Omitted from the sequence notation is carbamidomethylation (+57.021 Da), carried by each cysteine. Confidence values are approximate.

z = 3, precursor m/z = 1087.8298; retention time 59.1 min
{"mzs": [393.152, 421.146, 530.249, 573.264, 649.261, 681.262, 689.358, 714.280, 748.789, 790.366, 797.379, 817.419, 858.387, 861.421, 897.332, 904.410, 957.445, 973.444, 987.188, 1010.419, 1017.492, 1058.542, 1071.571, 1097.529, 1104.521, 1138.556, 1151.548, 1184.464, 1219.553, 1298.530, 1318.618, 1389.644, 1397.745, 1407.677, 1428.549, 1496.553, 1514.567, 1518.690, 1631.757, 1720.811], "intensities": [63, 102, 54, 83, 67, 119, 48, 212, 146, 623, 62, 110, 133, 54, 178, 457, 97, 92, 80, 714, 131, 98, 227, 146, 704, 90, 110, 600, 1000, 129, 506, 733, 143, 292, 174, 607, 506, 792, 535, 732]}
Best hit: ENGHPYSEICNESIIEAVDSLNPYMHSR
How sure: 0.90
PTMs: only the fixed ones | Theoretical neutral mass: 3260.4503 Da | Precursor mass error: +5.3 ppm | Bonds covered: 10 of 27 | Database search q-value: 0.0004 | Precursor neutral mass: 3260.468 Da
Assignments: b4-NH3 = 421.146; y4 = 530.249; b6-NH3 = 681.262; y6 = 790.366; b8-NH3 = 897.332; y7 = 904.410; b9-NH3 = 1010.419; y8 = 1017.492; y9 = 1104.521; y10 = 1219.553; y11 = 1318.618; y12 = 1389.644; y13 = 1518.690; y14 = 1631.757

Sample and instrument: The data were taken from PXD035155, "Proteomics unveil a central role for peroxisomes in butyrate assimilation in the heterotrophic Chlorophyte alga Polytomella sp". The sample derives from Polytomella sp. SAG 198.80. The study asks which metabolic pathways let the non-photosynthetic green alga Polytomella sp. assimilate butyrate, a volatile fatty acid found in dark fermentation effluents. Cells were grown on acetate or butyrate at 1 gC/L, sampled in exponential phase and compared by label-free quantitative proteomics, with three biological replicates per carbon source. The sample: strain: SAG 198.80; material: cells; medium: HAP medium with acetate (1 gC/L); time: exponential growth phase. Protein cleavage by trypsin. Measurements were performed with Q Exactive HF as the instrument.